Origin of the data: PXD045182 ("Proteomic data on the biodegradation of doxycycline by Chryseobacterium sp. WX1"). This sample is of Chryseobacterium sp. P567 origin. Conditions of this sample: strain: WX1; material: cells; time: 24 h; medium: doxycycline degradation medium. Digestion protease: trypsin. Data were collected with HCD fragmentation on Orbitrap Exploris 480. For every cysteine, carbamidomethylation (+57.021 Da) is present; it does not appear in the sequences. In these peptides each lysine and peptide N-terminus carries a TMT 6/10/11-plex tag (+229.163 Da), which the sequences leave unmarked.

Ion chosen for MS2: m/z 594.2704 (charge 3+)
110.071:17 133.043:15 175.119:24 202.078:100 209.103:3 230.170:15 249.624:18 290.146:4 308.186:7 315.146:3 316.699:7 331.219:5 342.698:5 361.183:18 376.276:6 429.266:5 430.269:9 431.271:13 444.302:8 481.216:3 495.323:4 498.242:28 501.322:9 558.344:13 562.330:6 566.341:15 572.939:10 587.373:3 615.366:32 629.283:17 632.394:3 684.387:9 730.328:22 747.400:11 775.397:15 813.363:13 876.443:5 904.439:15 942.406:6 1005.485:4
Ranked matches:
1. TLGGGCEM[+15.9949]TMHADR (prob. 99%)
Chemical formula: C67[13C]4H118N21[15N]O25S3 | Error: -0.6 ppm | Share of listed intensity explained: 63% | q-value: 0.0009 | Order not shown by the fragments: none
Explained peaks: 110.07 = imm H, 133.04 = imm C(cam), 175.12 = y1, 209.10 = internal-HA, 230.17 = cleaved tag, 249.62 = y4²⁺, 290.15 = y2, 315.15 = y5²⁺, 331.22 = b1, 361.18 = y3, 444.30 = b2, 481.22 = y4-NH3, 498.24 = y4, 501.32 = b3, 558.34 = b4, 572.94 = prec-CH4SO³⁺, 587.37 = a5, 615.37 = b5, 629.28 = y5, 730.33 = y6, 747.40 = a6, 775.40 = b6, 813.36 = y7-CH4SO, 876.44 = a7, 904.44 = b7, 942.41 = y8-CH4SO